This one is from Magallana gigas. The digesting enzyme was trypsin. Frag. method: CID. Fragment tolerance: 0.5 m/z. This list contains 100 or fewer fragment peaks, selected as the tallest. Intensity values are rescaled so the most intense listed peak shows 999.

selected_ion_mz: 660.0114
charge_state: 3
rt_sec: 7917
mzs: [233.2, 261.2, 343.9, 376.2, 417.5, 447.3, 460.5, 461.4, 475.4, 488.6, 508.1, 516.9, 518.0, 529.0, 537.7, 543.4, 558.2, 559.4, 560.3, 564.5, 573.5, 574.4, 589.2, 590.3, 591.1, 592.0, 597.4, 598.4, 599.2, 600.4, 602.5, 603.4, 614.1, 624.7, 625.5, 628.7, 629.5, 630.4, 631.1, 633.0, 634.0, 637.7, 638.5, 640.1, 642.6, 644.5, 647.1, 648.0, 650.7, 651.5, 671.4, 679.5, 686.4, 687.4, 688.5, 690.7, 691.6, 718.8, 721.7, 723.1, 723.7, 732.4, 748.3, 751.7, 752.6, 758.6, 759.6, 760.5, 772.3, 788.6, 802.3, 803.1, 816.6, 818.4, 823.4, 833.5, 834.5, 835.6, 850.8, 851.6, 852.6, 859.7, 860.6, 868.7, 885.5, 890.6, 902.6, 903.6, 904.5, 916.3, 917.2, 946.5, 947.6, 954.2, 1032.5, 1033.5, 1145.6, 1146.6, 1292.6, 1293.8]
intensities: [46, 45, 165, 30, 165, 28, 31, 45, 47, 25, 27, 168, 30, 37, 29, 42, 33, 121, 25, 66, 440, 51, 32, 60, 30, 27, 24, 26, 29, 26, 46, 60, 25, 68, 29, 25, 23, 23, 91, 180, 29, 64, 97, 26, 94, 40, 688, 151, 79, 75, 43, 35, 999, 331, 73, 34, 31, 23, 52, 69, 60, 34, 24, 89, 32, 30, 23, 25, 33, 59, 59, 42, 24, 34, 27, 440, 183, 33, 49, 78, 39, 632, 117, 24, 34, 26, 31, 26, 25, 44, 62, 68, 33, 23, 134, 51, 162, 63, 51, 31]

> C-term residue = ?
Lysine, i.e. K.

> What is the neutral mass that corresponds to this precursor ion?
Neutral mass: 1977.012 Da; formula: (m/z − 1.00728) × 3.

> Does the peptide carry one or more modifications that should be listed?
No modification to report.

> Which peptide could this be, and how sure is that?
FLDVKDADQLFPEIAEK
How sure: 99%

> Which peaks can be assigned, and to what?
y6 = 686.4 | y6^2 = 343.9 | y7 = 833.5 | y7^2 = 417.5 | y8 = 946.5 | y11^2 = 631.1 | y15^2 = 859.7 | b2 = 261.2 | b3 = 376.2 | b5 = 603.4 | b9 = 1032.5 | b9^2 = 516.9 | b10 = 1145.6 | b11 = 1292.6 | b11^2 = 647.1 | b10^2 or y15^3 = 573.5 | y6 13C = 687.4 | y7 13C = 834.5 | y8 13C = 947.6 | b9 13C = 1033.5 | b10 13C = 1146.6 | b11 13C = 1293.8